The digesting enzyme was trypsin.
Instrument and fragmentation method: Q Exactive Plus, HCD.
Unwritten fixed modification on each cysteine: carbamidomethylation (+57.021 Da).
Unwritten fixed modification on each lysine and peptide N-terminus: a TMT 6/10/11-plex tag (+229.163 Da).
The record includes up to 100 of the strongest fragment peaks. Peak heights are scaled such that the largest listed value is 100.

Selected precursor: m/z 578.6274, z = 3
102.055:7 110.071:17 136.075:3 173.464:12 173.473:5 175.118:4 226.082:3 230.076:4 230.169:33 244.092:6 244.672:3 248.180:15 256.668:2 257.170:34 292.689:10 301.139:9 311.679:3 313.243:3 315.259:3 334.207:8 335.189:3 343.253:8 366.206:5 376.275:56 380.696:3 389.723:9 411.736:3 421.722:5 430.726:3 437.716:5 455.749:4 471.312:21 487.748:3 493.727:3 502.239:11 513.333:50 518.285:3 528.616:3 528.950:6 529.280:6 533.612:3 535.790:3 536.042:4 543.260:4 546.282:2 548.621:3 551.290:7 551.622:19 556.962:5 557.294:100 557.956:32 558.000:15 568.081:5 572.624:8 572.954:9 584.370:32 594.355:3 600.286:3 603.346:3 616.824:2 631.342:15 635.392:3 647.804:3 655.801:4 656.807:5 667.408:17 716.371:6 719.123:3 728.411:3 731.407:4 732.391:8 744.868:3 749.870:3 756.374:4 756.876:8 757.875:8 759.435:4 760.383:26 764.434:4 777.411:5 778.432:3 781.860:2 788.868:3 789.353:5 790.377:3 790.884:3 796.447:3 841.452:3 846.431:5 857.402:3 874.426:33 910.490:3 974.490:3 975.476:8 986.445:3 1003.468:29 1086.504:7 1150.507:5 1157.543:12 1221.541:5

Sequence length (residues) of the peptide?
Its length is 10 residues.

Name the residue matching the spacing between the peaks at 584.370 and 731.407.
The spacing comes out at 147.037. That corresponds to methionine (M) with oxidation, residue mass 147.035.

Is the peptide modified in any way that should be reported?
Yes - oxidation on M7.

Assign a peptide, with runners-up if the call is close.
LQCENEM[Oxidation]AHK
Estimated confidence: confident, 99%
Alternatives: none found

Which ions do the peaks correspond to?
102.055 = imm E | 110.071 = imm H | 226.082 = internal EN-H2O | 230.169 = whole tag | 244.092 = internal EN | 257.170 = y2 2+ | 292.689 = y3 2+ | 315.259 = a1 | 334.207 = y4-CH4SO 2+ | 343.253 = b1 | 366.206 = y4 2+ | 376.275 = y1 | 421.722 = y5-H2O 2+ | 430.726 = y5 2+ | 455.749 = y6-CH4SO 2+ | 471.312 = b2 | 487.748 = y6 2+ | 513.333 = y2 | 543.260 = y7-H2O 2+ | 557.294 = p-CH4SO 3+ | 572.624 = p-H2O 3+ | 572.954 = p-NH3 3+ | 584.370 = y3 | 603.346 = a3 | 631.342 = b3 | 667.408 = y4-CH4SO | 731.407 = y4 | 732.391 = a4 | 760.383 = b4 | 796.447 = y5-CH4SO | 846.431 = a5 | 857.402 = b5-NH3 | 874.426 = b5 | 910.490 = y6-CH4SO | 974.490 = y6 | 975.476 = a6 | 986.445 = b6-NH3 | 1003.468 = b6 | 1086.504 = y7-NH3 | 1150.507 = b7 | 1157.543 = b8-CH4SO | 1221.541 = b8

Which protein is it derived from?
J domain-containing protein (CTHT_0001630, G0RZ42, Chaetomium thermophilum), residues 314 to 323.

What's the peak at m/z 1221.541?
mz=1221.541; ion=b8; description=the first 8 residues (LQCENEMA), charge 1+

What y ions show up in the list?
y1, y2, y3, y4, y5 and y6.